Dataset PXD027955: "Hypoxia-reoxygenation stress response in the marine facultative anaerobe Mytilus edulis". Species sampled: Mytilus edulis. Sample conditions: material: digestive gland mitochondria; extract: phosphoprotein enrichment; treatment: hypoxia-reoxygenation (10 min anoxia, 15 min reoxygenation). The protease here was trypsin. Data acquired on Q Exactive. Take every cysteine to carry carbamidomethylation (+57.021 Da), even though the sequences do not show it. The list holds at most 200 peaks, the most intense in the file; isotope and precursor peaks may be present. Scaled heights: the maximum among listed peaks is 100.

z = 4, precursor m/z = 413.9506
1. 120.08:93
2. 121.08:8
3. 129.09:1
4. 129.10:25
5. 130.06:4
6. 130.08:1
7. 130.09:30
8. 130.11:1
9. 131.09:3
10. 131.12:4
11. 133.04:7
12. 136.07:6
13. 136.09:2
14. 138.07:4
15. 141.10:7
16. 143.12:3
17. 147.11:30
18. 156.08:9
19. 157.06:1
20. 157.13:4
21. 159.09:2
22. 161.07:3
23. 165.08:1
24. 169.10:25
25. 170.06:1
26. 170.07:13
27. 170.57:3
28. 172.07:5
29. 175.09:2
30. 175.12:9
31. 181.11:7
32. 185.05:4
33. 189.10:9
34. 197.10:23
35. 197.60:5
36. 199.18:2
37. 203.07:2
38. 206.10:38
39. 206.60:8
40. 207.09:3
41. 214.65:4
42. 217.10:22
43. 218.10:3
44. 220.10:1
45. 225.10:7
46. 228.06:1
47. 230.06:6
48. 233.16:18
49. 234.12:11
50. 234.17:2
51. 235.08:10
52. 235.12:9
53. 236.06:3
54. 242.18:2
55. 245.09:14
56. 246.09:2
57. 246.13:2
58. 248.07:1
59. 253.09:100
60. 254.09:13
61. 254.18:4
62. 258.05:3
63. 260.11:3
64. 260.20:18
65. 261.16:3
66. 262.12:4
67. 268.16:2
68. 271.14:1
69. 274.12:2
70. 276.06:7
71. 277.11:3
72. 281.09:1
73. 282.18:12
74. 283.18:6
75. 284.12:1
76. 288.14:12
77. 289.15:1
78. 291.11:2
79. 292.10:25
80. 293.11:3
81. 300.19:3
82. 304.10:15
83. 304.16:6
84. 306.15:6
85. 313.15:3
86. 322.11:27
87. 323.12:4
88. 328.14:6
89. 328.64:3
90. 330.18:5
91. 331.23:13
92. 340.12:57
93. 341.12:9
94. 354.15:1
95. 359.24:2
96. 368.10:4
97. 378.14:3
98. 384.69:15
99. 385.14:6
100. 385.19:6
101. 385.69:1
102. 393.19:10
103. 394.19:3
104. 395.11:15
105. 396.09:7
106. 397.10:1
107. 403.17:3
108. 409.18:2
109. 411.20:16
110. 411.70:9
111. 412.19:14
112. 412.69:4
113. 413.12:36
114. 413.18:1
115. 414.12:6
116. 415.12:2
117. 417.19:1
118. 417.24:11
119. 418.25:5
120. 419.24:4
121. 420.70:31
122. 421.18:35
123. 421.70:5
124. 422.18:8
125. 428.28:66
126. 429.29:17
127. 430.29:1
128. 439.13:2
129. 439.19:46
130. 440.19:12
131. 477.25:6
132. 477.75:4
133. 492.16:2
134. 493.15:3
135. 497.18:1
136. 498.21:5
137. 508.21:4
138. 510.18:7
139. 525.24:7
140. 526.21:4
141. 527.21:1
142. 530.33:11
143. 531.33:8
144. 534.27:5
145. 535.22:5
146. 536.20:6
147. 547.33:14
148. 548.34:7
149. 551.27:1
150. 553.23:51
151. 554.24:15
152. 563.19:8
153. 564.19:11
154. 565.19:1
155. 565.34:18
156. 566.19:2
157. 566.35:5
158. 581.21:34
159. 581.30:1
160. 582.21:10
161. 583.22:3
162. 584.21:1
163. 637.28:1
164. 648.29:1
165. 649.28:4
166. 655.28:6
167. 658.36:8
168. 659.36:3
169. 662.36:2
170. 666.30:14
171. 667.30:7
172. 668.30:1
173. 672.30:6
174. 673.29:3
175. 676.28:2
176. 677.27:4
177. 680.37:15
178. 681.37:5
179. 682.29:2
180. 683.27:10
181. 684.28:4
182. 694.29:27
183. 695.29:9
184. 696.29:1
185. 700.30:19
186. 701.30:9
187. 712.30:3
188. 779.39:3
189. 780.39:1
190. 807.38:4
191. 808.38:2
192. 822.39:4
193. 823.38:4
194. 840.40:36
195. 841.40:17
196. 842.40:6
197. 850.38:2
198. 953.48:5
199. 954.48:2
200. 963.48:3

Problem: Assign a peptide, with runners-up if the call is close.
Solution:
* HDSVNFICDHPAIK (confidence 0.99)

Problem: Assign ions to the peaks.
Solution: b2+ 253.09, imm. F 120.08, y4+ 428.28, b3+ 340.12, b5+ 553.23, b4+ 439.19, internal CDH 413.12, y7+ 840.40, b4-H2O+ 421.18, y7++ 420.70, y1-NH3+ 130.09, y1+ 147.11, b3-H2O+ 322.11, y1-H2O+ 129.10, internal PA 169.10, b6+ 700.30, y2+ 260.20, internal FI-CO 233.16, y5+ 565.34, y4+ M+1 429.29, y7+ M+1 841.40, a4+ 411.20, y6+ 680.37, b5+ M+1 554.24, y7-NH3++ 412.19, b2+ M+1 254.09, y3+ 331.23, internal PAI 282.18, b4+ M+1 440.19, internal NF-CO 234.12, b2-H2O+ 235.08, b6-NH3+ 683.27, internal HP 235.12, b6+ M+1 701.30, b3+ M+1 341.12, b4-H2O+ M+1 422.18, imm. F M+1 121.08, imm. C(cam) 133.04, internal CD 276.06, a5+ 525.24, a2+ 225.10, internal PA-CO 141.10, y5++ 283.18, internal HPA 306.15, internal CDH M+1 414.12, y8++ 477.25, y7+ M+2 842.40, a6+ 672.30, y6+ M+1 681.37, y8+ 953.48, y5+ M+1 566.35, b5-H2O+ 535.22, internal DS-H2O 185.05, b6-NH3+ M+1 684.28, y4++ 214.65, internal NF 262.12, b3-H2O+ M+1 323.12, internal HPAI 419.24, y8++ M+1 477.75, y7-H2O+ 822.39, y7-NH3++ M+1 412.69, internal FI 261.16, y1-NH3+ M+1 131.09, internal IC 274.12, y8+ M+1 954.48, b6-H2O+ 682.29, y2-H2O+ 242.18, y6-H2O+ 662.36, internal FI-CO M+1 234.17, internal DS 203.07, internal IC-CO 246.13, y4+ M+2 430.29, b4++ 220.10, internal CD-CO 248.07

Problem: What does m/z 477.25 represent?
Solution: That's y8++ at m/z 477.25, in other words the last 8 residues (ICDHPAIK), charge 2+.

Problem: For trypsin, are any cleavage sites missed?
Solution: None.